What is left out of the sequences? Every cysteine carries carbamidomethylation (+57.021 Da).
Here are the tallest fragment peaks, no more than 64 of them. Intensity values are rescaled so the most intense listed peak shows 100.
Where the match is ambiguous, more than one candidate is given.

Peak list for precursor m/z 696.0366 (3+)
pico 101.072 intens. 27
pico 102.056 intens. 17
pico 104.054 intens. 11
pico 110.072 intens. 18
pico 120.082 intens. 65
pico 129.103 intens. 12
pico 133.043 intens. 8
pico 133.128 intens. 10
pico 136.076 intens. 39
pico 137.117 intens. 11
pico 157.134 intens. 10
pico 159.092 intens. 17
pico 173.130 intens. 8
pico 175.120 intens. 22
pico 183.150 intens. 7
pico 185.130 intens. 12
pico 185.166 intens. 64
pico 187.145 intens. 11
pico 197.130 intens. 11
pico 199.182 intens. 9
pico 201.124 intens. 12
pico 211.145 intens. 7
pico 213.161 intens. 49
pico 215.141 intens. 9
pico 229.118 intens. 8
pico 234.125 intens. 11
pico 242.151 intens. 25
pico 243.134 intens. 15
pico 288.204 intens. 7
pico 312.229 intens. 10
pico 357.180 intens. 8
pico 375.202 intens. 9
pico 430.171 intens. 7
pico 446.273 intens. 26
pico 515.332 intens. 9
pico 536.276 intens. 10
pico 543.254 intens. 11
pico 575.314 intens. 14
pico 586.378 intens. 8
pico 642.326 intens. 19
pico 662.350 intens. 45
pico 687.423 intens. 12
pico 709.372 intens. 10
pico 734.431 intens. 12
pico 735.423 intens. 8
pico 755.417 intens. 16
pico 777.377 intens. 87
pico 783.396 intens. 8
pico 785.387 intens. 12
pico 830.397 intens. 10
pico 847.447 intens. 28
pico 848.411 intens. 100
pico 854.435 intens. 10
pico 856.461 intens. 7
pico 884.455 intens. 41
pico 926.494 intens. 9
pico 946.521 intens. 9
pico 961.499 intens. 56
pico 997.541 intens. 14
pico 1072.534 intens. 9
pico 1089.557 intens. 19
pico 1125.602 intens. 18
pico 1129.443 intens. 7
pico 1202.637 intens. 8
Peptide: LVADGWLELQLADSESAIR [0.99]
Mods: none
Chemical formula: C92H148N24O31
Precursor mass error: +6.6 ppm
Protein match: Probable ATP-dependent RNA helicase DHX34 (DHX34, Q14147)
Location: 920-938
Order not fixed by the main ion series: L1-V2, A3-W6, S16-A17
Ions assigned:
175.120	y1
288.204	y2
446.273	y4
575.314	y5
662.350	y6
777.377	y7
848.411	y8
961.499	y9
1089.557	y10
1202.637	y11
213.161	b2
642.326	b6
755.417	b7
884.455	b8
997.541	b9
1125.602	b10
830.397	y8-18
1072.534	y10-17
536.276	y10-18(2+)
185.166	a2
856.461	a8
157.134	int. LA-28
185.130	int. LA
215.141	int. LE-28
242.151	int. LQ
243.134	int. LE
430.171	int. ADGW
101.072	Q immonium
102.056	E immonium
159.092	W immonium

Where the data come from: Sample organism: Homo sapiens. Sample conditions: extract: whole proteome; method: triplex SILAC (light/medium/heavy), basic reversed-phase fractionation, Q Exactive; silac mix: light DMSO, medium lenalidomide 1 uM, heavy lenalidomide 10 uM; fraction: 13. Proteins were proteolysed with trypsin. Fragmentation method: HCD.